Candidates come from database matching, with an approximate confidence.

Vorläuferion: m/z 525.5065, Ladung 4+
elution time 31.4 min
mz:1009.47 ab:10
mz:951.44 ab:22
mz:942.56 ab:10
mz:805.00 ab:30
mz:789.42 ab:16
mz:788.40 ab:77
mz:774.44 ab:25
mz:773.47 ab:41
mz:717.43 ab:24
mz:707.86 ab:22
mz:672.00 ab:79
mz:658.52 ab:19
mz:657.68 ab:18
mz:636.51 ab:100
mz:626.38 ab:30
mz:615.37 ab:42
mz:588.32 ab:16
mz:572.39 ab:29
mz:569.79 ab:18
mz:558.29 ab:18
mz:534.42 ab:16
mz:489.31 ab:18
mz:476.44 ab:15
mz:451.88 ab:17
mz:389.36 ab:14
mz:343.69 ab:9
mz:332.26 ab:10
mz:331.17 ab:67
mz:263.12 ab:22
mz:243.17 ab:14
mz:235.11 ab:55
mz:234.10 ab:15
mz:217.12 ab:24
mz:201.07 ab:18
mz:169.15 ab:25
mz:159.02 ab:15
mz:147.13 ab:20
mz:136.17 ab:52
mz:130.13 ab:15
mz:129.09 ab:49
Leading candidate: FGHEGRTWGDAGAAAGGGIPSK [0.99]
Mods: none | Formula: C91H135N29O29 | Monoisotopic mass: 2097.9980 Da | Mass error: -0.5 ppm | Cleavages seen: 9 of 21 | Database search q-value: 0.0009 | Organism: Mus musculus | Measured neutral mass: 2097.997 Da
Explained peaks:
mz:1009.47 ab:10 (?)
mz:951.44 ab:22 (?)
mz:942.56 ab:10 (?)
mz:805.00 ab:30 (?)
mz:789.42 ab:16 (?)
mz:788.40 ab:77 (?)
mz:774.44 ab:25 (?)
mz:773.47 ab:41 (?)
mz:717.43 ab:24 (?)
mz:707.86 ab:22 (?)
mz:672.00 ab:79 (b13^2+)
mz:658.52 ab:19 (?)
mz:657.68 ab:18 (y15^2+)
mz:636.51 ab:100 (b12^2+)
mz:626.38 ab:30 (?)
mz:615.37 ab:42 (y7)
mz:588.32 ab:16 (?)
mz:572.39 ab:29 (b10^2+)
mz:569.79 ab:18 (?)
mz:558.29 ab:18 (y6)
mz:534.42 ab:16 (?)
mz:489.31 ab:18 (?)
mz:476.44 ab:15 (?)
mz:451.88 ab:17 (?)
mz:389.36 ab:14 (?)
mz:343.69 ab:9 (?)
mz:332.26 ab:10 (?)
mz:331.17 ab:67 (y3)
mz:263.12 ab:22 (?)
mz:243.17 ab:14 (?)
mz:235.11 ab:55 (?)
mz:234.10 ab:15 (y2)
mz:217.12 ab:24 (y2-NH3)
mz:201.07 ab:18 (?)
mz:169.15 ab:25 (?)
mz:159.02 ab:15 (W immonium)
mz:147.13 ab:20 (y1)
mz:136.17 ab:52 (?)
mz:130.13 ab:15 (?)
mz:129.09 ab:49 (y1-H2O)

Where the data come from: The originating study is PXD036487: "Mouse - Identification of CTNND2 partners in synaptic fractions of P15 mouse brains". Species sampled: Mus musculus. Experimental condition: strain: Swiss; material: brain synaptic membrane fraction; time: postnatal day 15. Protein cleavage by trypsin. Run on Orbitrap Fusion, fragmented with HCD. Fragment masses are of low resolution, good to about 0.5 m/z.